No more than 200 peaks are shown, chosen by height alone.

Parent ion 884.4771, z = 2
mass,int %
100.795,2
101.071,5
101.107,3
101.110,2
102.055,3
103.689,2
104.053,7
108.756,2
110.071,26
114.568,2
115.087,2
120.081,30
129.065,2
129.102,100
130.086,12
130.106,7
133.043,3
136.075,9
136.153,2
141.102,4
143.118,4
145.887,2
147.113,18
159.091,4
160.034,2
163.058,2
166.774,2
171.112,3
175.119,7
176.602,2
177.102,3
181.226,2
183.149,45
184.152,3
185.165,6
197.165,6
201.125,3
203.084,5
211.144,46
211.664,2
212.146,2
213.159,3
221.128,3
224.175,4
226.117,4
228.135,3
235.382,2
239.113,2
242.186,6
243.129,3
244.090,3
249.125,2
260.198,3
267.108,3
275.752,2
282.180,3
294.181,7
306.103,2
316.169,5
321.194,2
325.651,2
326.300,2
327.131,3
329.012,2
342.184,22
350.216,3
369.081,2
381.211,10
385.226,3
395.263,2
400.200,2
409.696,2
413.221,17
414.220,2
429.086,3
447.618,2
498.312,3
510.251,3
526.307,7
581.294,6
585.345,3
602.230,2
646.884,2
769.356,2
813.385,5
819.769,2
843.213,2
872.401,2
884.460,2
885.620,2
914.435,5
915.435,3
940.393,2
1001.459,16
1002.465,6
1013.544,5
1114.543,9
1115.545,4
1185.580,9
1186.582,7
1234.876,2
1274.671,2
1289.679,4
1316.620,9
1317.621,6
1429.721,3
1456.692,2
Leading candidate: KLPLMALSTTMAESFK - 99%
PTMs: none | Calculated mass: 1766.9311 Da | Error: +4.9 ppm | Backbone bonds with an ion: 12 of 15 | Neutral mass: 1766.940 Da
Fragment annotation: a1 101.107 | immonium E 102.055 | immonium M 104.053 | immonium F 120.081 | y1-H2O 129.102 | y1-NH3 130.086 | y1-H2O iso1 130.106 | y1 147.113 | b2-H2O 224.175 | b2 242.186 | y2 294.181 | internal LMA 316.169 | internal PLM 342.184 | y3 381.211 | internal PLMA 413.221 | y4 510.251 | internal PLMAL 526.307 | y5 581.294 | y7 813.385 | y8 914.435 | y8 iso1 915.435 | y9 1001.459 | y9 iso1 1002.465 | y10 1114.543 | y10 iso1 1115.545 | y11 1185.580 | y11 iso1 1186.582 | y12 1316.620 | y12 iso1 1317.621

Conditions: The sample material stems from Homo sapiens. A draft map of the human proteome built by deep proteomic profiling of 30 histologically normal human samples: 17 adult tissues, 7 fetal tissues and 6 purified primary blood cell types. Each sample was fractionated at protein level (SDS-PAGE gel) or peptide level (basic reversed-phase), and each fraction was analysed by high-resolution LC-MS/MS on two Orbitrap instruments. Conditions of this sample: clinical group: histologically normal; time: adult; material: CD8+ T cells; extract: basic reversed-phase peptide fractionation; method: basic reversed-phase fractionation, LTQ Orbitrap Velos; fraction: 13. The proteins underwent trypsin digestion. For these spectra the fragmentation method was HCD.